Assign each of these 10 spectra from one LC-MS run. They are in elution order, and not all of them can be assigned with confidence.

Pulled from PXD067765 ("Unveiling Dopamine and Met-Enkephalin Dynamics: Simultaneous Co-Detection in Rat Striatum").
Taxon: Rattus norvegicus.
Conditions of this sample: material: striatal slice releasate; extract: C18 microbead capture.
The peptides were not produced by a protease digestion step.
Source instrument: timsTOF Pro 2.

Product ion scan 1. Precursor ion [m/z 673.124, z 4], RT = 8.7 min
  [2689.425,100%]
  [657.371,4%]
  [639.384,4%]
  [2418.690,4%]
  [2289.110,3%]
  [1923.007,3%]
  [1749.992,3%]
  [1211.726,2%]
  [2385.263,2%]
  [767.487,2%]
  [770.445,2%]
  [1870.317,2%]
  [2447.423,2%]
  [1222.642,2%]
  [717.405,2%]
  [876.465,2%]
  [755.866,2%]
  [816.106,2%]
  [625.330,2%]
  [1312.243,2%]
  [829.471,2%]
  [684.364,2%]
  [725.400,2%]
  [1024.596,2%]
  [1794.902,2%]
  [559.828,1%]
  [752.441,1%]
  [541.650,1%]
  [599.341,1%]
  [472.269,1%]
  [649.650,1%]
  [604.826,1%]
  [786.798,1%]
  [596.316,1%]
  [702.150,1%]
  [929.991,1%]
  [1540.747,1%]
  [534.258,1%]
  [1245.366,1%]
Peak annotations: y4 472.27, b6 639.38, y18(3+) 684.36, b13-H2O(2+) 725.40, b7 767.49, y8 876.47, b9 1024.60, y11 1222.64, y16 1794.90, y17 1923.01
Proposed peptides:
* RVASPKKKESVEKAM[Oxidation]KTTTTPEVK (confidence 90%)
Elemental formula: C115H205N33O38S | Theoretical neutral mass: 2688.4844 Da | Residues the ladder does not order: R1-K6, S10-K13, A14-K16, P21-K24

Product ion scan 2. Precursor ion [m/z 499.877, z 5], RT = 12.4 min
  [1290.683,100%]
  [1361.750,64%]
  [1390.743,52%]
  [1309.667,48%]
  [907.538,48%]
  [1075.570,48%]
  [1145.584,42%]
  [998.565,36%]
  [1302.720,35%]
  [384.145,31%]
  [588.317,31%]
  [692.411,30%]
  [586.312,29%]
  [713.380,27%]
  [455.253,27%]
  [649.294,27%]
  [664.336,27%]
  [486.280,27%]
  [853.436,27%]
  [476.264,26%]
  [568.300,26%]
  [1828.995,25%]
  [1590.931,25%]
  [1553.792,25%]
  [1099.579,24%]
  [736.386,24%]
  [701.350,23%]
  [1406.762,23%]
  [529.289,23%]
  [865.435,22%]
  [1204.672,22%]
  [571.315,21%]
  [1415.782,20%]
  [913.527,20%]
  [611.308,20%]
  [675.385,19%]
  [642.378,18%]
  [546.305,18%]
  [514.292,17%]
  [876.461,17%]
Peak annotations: int. PGGGD 384.15, b5 514.29, b12(2+) 588.32, b6 642.38, y6 736.39, y7 865.44, b8 907.54, b21-H2O(2+) 1099.58, y22(2+) 1204.67, b13 1290.68, y11-H2O 1302.72, b18-H2O 1829.00
Proposed peptides:
* SKANIKHKPGGGDVKIESQKLNF (confidence 90%)
Elemental formula: C110H183N33O33 | Theoretical neutral mass: 2494.3656 Da | Residues the ladder does not order: K2-I5, H7-K8, P9-G12, V14-I16, S18-F23

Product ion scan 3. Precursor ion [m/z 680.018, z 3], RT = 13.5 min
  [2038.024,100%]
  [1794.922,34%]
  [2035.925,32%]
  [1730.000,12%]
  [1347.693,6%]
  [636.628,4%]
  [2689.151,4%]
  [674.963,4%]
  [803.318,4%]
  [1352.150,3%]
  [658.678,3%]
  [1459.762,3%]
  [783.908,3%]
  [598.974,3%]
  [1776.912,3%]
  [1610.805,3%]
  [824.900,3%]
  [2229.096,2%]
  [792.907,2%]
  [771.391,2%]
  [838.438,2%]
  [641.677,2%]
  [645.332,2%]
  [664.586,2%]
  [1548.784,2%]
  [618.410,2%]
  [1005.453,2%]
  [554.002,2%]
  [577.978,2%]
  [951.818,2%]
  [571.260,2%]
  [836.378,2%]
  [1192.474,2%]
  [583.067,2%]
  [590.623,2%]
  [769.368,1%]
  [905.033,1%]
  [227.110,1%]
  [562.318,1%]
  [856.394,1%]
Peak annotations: b2-NH3 227.11, y15(3+) 598.97, y16(3+) 641.68, b7 803.32, y15-H2O 1776.91, y15 1794.92
Proposed peptides:
* DKPDM[Oxidation]AEIEKFDKSKLK (confidence 60%)

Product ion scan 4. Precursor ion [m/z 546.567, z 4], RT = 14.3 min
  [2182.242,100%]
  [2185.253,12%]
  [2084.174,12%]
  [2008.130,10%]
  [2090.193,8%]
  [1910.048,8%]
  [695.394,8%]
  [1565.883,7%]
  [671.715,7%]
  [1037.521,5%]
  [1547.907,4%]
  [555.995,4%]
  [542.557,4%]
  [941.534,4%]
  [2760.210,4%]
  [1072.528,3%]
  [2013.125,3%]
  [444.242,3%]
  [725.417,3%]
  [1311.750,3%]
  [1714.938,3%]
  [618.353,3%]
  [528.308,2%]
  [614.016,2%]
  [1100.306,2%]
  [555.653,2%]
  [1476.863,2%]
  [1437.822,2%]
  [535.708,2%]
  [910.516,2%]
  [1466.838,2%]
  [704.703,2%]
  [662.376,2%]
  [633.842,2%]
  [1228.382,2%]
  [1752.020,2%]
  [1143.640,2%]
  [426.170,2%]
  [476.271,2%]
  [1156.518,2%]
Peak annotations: int. KVSE 444.24, b15(3+) 555.65, b15(3+)+i 556.00, y6 618.35, y18(3+) 671.72, y19(3+) 695.39, y12 1311.75, b13 1437.82, b14-H2O 1547.91, b14 1565.88, y15 1714.94, b16 1752.02, y18 2013.13, y19 2084.17, b19-H2O 2090.19
Proposed peptides:
* VAGLKKQFHKATQKVSEKVG (confidence 90%)
Elemental formula: C98H167N29O27 | Theoretical neutral mass: 2182.2586 Da | Residues the ladder does not order: G3-K5, K6-F8, H9-Q13, E17-G20

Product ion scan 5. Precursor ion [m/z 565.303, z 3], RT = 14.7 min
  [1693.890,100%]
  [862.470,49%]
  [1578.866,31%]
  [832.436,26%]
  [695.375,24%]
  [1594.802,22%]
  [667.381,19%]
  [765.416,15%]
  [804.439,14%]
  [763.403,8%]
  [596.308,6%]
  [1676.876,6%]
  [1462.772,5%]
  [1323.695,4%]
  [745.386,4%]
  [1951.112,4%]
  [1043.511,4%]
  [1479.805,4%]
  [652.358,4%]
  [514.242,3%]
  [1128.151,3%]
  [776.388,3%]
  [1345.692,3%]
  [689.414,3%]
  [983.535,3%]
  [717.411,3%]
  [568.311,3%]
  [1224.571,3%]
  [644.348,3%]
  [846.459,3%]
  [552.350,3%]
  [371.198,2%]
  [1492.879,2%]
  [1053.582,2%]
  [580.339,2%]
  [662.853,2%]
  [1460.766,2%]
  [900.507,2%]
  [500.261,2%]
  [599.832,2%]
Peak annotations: b3 371.20, y8(2+) 500.26, a5 568.31, b5 596.31, int. PNYRI 644.35, a6 667.38, b6 695.38, int. PNYRIT 745.39, y6 765.42, a7 804.44, b7 832.44, y7 862.47, b9 1043.51, y11 1323.70, y12-NH3 1462.77, y12 1479.81, y13 1578.87, precursor 1693.89
Proposed peptides:
* DVRPQVHPNYRITV (confidence 99%)
Elemental formula: C75H120N24O21 | Theoretical neutral mass: 1692.9060 Da | Residues the ladder does not order: P4-Q5, Y10-V14

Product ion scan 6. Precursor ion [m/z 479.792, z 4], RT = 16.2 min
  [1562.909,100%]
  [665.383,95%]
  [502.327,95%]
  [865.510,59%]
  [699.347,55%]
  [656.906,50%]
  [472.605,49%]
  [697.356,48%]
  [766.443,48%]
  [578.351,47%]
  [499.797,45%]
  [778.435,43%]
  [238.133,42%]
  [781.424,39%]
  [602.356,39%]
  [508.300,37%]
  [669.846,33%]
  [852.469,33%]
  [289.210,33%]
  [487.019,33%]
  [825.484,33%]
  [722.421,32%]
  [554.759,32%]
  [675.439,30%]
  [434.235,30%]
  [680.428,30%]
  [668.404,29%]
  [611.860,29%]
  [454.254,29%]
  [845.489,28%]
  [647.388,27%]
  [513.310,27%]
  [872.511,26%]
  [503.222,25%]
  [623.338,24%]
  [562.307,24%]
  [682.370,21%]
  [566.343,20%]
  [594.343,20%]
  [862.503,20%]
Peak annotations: int. LKPD 454.25, y4 502.33, y5-H2O 647.39, y5 665.38, b6 680.43, y6 766.44, y13(2+) 781.42, y14(2+) 845.49, b15-H2O(2+) 862.50, y7 865.51
Proposed peptides:
* LLKPDLKDKVTYTLLR (confidence 90%)
Elemental formula: C89H154N22O24 | Theoretical neutral mass: 1915.1506 Da | Residues the ladder does not order: P4-L6, K7-K9, T13-R16

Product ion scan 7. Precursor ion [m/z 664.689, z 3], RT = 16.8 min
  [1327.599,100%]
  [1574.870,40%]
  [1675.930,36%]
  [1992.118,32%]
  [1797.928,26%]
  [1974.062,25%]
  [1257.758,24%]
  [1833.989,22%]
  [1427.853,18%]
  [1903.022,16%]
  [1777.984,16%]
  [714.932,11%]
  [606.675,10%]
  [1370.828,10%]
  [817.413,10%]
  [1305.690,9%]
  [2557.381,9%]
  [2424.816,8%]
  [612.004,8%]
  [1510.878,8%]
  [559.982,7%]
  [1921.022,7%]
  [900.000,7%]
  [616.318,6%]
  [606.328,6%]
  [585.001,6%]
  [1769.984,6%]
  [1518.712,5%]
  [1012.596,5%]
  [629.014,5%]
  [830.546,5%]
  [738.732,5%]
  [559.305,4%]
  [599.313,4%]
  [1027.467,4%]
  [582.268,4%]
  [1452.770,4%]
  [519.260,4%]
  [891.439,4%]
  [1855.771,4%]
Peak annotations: y17(3+) 612.00, y7 830.55, y9-NH3 1012.60, y11 1257.76, y12 1370.83, y13 1427.85, y14-CH4SO 1510.88, y14 1574.87, y15 1675.93, y17-CH4SO 1769.98, y17 1833.99, y18-H2O 1903.02, y18 1921.02
Proposed peptides:
* ASGTTM[Oxidation]GLVEQAKSLLNKK (confidence 90%)
Elemental formula: C84H150N24O29S | Theoretical neutral mass: 1991.0721 Da | Residues the ladder does not order: G3-T4, V9-A12, K13-K19

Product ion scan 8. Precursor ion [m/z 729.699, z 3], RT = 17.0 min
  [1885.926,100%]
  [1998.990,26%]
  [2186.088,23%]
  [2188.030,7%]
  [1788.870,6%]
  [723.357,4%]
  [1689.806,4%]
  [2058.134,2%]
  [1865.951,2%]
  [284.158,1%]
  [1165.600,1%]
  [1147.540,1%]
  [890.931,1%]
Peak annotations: b3-H2O 284.16, y15 1689.81, y16 1788.87, y17 1885.93, y18 1998.99
Proposed peptides:
* STLPVDEGSPLEKLEQKETS (confidence 90%)
Elemental formula: C93H155N23O37 | Theoretical neutral mass: 2186.0954 Da | Residues the ladder does not order: S1-T2, D6-S20

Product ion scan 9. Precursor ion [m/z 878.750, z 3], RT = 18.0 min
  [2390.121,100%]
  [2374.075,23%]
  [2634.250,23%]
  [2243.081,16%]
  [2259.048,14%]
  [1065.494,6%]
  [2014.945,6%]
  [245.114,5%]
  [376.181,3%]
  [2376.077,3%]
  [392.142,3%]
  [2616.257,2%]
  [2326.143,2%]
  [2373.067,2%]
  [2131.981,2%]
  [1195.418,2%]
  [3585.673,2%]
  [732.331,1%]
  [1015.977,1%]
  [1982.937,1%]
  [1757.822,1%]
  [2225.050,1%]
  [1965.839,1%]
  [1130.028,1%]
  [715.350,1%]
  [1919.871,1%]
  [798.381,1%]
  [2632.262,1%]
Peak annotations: y2 245.11, b3 376.18, y3 392.14, b6 715.35, b17(2+) 1015.98, b18(2+) 1065.49, y19(2+) 1130.03, y16 1919.87, y17-H2O 2014.95, b19-H2O 2225.05, b19 2243.08, y19 2259.05, b20-CH4SO 2326.14, b20-NH3 2373.07, y20 2374.08, b20 2390.12, precursor 2634.25
Proposed peptides:
* FIDPELQRSWEEKEGEGVLM[Oxidation]PE (confidence 90%)
Elemental formula: C116H176N28O40S | Theoretical neutral mass: 2633.2319 Da | Residues the ladder does not order: F1-I2, P4-L6, Q7-G17, P21-E22

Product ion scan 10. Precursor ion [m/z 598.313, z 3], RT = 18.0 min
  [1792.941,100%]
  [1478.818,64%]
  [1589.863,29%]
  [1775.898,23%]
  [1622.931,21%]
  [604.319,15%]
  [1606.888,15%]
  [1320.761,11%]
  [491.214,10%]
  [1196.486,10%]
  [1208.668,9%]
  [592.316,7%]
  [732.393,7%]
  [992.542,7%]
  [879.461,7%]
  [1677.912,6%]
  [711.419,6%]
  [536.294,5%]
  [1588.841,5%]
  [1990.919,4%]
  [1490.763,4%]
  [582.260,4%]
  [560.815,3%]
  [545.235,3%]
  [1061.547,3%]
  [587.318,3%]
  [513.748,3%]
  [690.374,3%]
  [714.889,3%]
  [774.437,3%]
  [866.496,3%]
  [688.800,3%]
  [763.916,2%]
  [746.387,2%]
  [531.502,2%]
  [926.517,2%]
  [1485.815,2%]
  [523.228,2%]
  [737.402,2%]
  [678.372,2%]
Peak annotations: y5 491.21, y15(3+) 536.29, y10(2+) 560.82, precursor-H2O(3+) 592.32, y13(2+) 711.42, y7 732.39, y8 879.46, y9 992.54, b10 1061.55, y12 1320.76, y14 1478.82, y15-H2O 1588.84, y15-NH3 1589.86, y15 1606.89, y16 1677.91, precursor 1792.94
Proposed peptides:
* DAQGTLSKIFKLGGRDS (confidence 99%)
Elemental formula: C77H129N23O26 | Theoretical neutral mass: 1791.9479 Da | Residues the ladder does not order: L6-S7, K11-L12, G13-S17